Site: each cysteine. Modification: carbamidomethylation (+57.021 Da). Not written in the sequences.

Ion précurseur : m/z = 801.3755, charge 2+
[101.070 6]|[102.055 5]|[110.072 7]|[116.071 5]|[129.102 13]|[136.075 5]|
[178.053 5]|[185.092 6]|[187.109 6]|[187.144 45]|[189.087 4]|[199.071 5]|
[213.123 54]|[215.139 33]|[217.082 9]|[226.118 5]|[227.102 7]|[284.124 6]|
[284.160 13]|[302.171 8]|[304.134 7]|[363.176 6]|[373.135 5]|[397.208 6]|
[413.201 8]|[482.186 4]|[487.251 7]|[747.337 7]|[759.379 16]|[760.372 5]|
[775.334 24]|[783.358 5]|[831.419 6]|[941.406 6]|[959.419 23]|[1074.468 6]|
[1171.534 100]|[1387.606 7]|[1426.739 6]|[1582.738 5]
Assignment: TLSEPGEEPQHPSPP
Probability: 99%
Mass error: -0.3 ppm; Share of listed intensity explained: 71%; Source protein: Protein phosphatase 1 regulatory subunit 1B (Ppp1r1b, Q60829); Organism: Mus musculus; Neutral mass: 1600.736 Da; Stretches of unproven order: T1-L2, P5-E8, P9-H11, P12-S13
Ion assignments:
ion	m/z
y1	116.071
y2	213.123
y4	397.208
y7	759.379
y11	1171.534
y13	1387.606
b2	215.139
b3	302.171
b3-H2O	284.160
b4-H2O	413.201
a2	187.144
internal-PS	185.092
internal-SE-CO	189.087
internal-SE-H2O	199.071
internal-SE	217.082
internal-PQ	226.118
internal-EP	227.102
internal-EPG	284.124
internal-PQH	363.176
imm(Q)	101.070
imm(E)	102.055
imm(H)	110.072

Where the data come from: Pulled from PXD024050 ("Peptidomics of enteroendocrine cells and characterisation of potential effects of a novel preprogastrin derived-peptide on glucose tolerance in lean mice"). The sample was prepared from Mus musculus. The spectra come from peptides that were not subjected to protease digestion. The peptides were measured on Q Exactive.